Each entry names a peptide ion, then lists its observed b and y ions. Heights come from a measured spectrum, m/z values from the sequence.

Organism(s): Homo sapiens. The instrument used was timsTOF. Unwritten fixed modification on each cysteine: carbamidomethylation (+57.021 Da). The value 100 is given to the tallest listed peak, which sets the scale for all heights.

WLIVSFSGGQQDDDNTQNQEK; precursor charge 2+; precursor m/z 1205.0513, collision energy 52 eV
1206.487	62 (y10)
1203.616	24 (b11)
1091.460	93 (y9)
1075.557	58 (b10)
747.363	48 (y6)
646.315	67 (y5)
599.355	63 (b5)
413.255	100 (b3)
404.214	67 (y3)

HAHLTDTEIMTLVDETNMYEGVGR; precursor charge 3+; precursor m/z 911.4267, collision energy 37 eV
1482.689	17 (y13)
1369.605	24 (y12)
1270.537	11 (y11)
1262.588	22 (y22²⁺)
1201.536	24 (b21²⁺)
1173.025	25 (b20²⁺)
1155.510	20 (y10)
1149.536	22 (b10)
1026.972	27 (b18²⁺)
1026.467	58 (y9)
1018.495	18 (b9)
961.452	21 (b17²⁺)
925.420	24 (y8)
905.411	37 (b8)
853.906	42 (b15²⁺)
811.377	30 (y7)
792.372	31 (y14²⁺)
789.385	43 (b14²⁺)
776.369	36 (b7)
741.848	41 (y13²⁺)
731.872	12 (b13²⁺)
685.306	43 (y12²⁺)
682.337	64 (b12²⁺)
680.336	44 (y6)
625.795	100 (b11²⁺)
575.271	53 (b10²⁺)
517.273	19 (y5)
513.737	56 (y9²⁺)
509.751	44 (b9²⁺)
459.246	22 (b4)
453.209	56 (b8²⁺)
388.230	34 (y4)
232.140	36 (y2)

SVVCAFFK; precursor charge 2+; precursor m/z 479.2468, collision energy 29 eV
870.454	27 (y7)
771.386	100 (y6)
672.317	57 (y5)
664.312	18 (b6)
512.287	27 (y4)
446.207	29 (b4)
441.250	57 (y3)
294.181	80 (y2)
286.176	43 (b3)

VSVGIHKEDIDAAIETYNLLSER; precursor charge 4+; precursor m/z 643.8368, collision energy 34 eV
1335.690	12 (b13)
1264.653	12 (b12)
1078.589	5 (b10)
995.516	46 (y8)
978.489	13 (b18²⁺)
965.505	20 (b9)
894.468	19 (y7)
850.478	18 (b8)
839.936	25 (b16²⁺)
789.412	40 (b15²⁺)
731.405	97 (y6)
724.891	62 (b14²⁺)
721.436	11 (b7)
690.362	62 (y12²⁺)
668.349	82 (b13²⁺)
632.830	46 (b12²⁺)
619.325	65 (y10²⁺)
617.362	56 (y5)
597.312	25 (b11²⁺)
593.341	10 (b6)
562.783	38 (y9²⁺)
504.278	100 (y4)
391.194	45 (y3)
343.198	25 (b4)

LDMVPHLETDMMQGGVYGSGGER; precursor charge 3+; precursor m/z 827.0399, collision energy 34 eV
1413.621	31 (b12)
1282.581	10 (b11)
1151.540	55 (b10)
1126.001	43 (y21²⁺)
1066.491	21 (y11)
1060.480	47 (y20²⁺)
1031.458	84 (b19²⁺)
1010.946	58 (y19²⁺)
938.433	38 (y10)
881.411	15 (y9)
877.899	48 (b16²⁺)
828.365	39 (b15²⁺)
824.390	44 (y8)
806.423	40 (b7)
799.854	55 (b14²⁺)
772.827	66 (y15²⁺)
771.344	43 (b13²⁺)
725.321	100 (y7)
707.314	22 (b12²⁺)
693.339	60 (b6)
641.794	54 (b11²⁺)
576.274	35 (b10²⁺)
562.258	86 (y6)
533.749	68 (y11²⁺)
505.237	41 (y5)
459.227	48 (b4)
441.209	44 (y9²⁺)
418.204	63 (y4)
360.159	40 (b3)

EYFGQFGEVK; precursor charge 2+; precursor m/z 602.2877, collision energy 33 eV
1057.463	20 (b9)
911.462	61 (y8)
829.352	20 (b7)
764.394	100 (y7)
707.372	14 (y6)
579.314	38 (y5)
497.203	9 (b4)
440.182	16 (b3)
432.245	33 (y4)
375.224	15 (y3)
293.113	24 (b2)
246.181	39 (y2)

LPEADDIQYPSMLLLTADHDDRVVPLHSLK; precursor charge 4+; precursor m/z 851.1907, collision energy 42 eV
1260.668	32 (y22²⁺)
1229.568	32 (b11)
1179.136	58 (y21²⁺)
1142.536	29 (b10)
1130.609	27 (y20²⁺)
1087.094	32 (y19²⁺)
1045.484	24 (b9)
1021.573	43 (y18²⁺)
965.031	46 (y17²⁺)
908.489	76 (y16²⁺)
892.561	35 (y8)
882.420	50 (b8)
851.947	100 (y15²⁺)
801.423	70 (y14²⁺)
793.493	62 (y7)
765.905	43 (y13²⁺)
754.362	21 (b7)
708.391	49 (y12²⁺)
694.425	32 (y6)
641.278	40 (b6)
582.348	63 (y10²⁺)
526.251	34 (b5)
484.288	54 (y4)
411.224	85 (b4)
347.229	40 (y3)

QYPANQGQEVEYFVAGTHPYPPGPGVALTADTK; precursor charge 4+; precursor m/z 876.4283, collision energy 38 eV
1483.779	43 (y15)
1407.618	7 (b12)
1308.653	57 (y25²⁺)
1266.085	49 (b23²⁺)
1244.554	32 (b11)
1244.131	88 (y24²⁺)
1223.663	51 (y13)
1194.597	13 (y23²⁺)
1140.521	59 (b20²⁺)
1130.076	59 (y22²⁺)
1126.610	45 (y12)
1115.512	13 (b10)
1048.544	48 (y21²⁺)
1016.443	33 (b9)
975.010	53 (y20²⁺)
925.476	75 (y19²⁺)
889.957	41 (y18²⁺)
887.401	30 (b8)
875.483	27 (y9)
818.462	13 (y8)
759.342	26 (b7)
742.393	44 (y15²⁺)
719.393	41 (y7)
702.321	29 (b6)
612.335	100 (y13²⁺)
535.272	49 (y5)
486.772	67 (y10²⁺)

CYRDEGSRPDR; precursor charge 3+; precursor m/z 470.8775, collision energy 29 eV
781.293	45 (b6)
724.272	45 (b5)
618.757	69 (b10²⁺)
595.229	69 (b4)
480.202	68 (b3)
466.215	83 (y8²⁺)
408.702	68 (y7²⁺)
387.199	100 (y3)
344.180	93 (y6²⁺)

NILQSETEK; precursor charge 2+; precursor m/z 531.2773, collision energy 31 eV
947.504	29 (y8)
915.442	39 (b8)
834.420	100 (y7)
721.336	60 (y6)
593.278	32 (y5)
506.246	26 (y4)
377.203	25 (y3)
341.218	32 (b3)

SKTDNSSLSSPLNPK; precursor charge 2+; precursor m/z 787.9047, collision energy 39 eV
1331.644	43 (b13)
1258.627	18 (y12)
1143.600	52 (y11)
1104.517	33 (b11)
1029.557	23 (y10)
1007.464	100 (b10)
942.525	46 (y9)
920.432	50 (b9)
855.493	29 (y8)
833.400	62 (b8)
742.409	44 (y7)
655.377	51 (y6)
633.284	26 (b6)
568.345	50 (y5)
546.252	52 (b5)
432.209	48 (b4)
317.182	62 (b3)

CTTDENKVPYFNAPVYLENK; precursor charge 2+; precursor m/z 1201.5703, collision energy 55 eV
1454.731	52 (y12)
948.409	63 (b8)
933.504	42 (y8)
849.341	64 (b7)
666.346	65 (y5)
607.203	10 (b5)
503.282	100 (y4)
390.198	79 (y3)

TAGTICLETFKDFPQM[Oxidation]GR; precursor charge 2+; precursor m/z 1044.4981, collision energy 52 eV
1242.594	71 (y10)
1141.546	61 (y9)
994.477	98 (y8)
866.383	52 (y7)
751.356	100 (y6)
604.287	98 (y5)

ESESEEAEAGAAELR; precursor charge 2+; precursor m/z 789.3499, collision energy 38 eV
1361.618	36 (y13)
1232.575	37 (y12)
1145.543	39 (y11)
1019.380	47 (b10)
1016.501	22 (y10)
891.321	38 (b8)
887.458	57 (y9)
816.421	100 (y8)
762.279	24 (b7)
691.242	43 (b6)
687.378	79 (y7)
616.341	53 (y6)
562.199	49 (b5)
559.320	68 (y5)
488.283	66 (y4)
417.246	39 (y3)
346.124	36 (b3)
288.203	43 (y2)
217.082	77 (b2)